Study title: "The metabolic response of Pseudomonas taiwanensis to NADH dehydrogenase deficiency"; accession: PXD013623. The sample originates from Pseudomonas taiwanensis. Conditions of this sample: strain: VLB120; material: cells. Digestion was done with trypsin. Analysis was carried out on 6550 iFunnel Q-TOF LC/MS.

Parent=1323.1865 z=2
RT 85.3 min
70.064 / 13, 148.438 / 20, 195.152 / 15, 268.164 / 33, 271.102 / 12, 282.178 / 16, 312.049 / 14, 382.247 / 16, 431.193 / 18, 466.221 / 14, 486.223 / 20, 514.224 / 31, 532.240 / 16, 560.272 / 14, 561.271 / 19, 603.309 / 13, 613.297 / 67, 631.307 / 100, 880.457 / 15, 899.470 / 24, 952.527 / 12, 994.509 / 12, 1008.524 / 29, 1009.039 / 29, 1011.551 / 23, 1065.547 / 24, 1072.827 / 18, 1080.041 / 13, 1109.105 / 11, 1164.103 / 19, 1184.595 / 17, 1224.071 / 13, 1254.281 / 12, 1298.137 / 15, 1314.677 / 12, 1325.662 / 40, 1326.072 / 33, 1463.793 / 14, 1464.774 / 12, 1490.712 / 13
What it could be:
- APDFTVPAVLGNGEIVDSFNLASAIK: 60%
Observed mass: 2644.358 Da
Fragment assignments:
70.064 / 13 immonium P, 148.438 / 20 unassigned, 195.152 / 15 unassigned, 268.164 / 33 int VPA, 271.102 / 12 unassigned, 282.178 / 16 unassigned, 312.049 / 14 unassigned, 382.247 / 16 unassigned, 431.193 / 18 b4, 466.221 / 14 unassigned, 486.223 / 20 unassigned, 514.224 / 31 b5-H2O, 532.240 / 16 b5, 560.272 / 14 int PDFTV, 561.271 / 19 unassigned, 603.309 / 13 unassigned, 613.297 / 67 b6-H2O, 631.307 / 100 b6, 880.457 / 15 b9-H2O, 899.470 / 24 unassigned, 952.527 / 12 unassigned, 994.509 / 12 unassigned, 1008.524 / 29 unassigned, 1009.039 / 29 unassigned, 1011.551 / 23 b10, 1065.547 / 24 y10, 1072.827 / 18 unassigned, 1080.041 / 13 unassigned, 1109.105 / 11 unassigned, 1164.103 / 19 unassigned, 1184.595 / 17 unassigned, 1224.071 / 13 unassigned, 1254.281 / 12 unassigned, 1298.137 / 15 unassigned, 1314.677 / 12 precursor-NH3^2, 1325.662 / 40 unassigned, 1326.072 / 33 unassigned, 1463.793 / 14 unassigned, 1464.774 / 12 unassigned, 1490.712 / 13 unassigned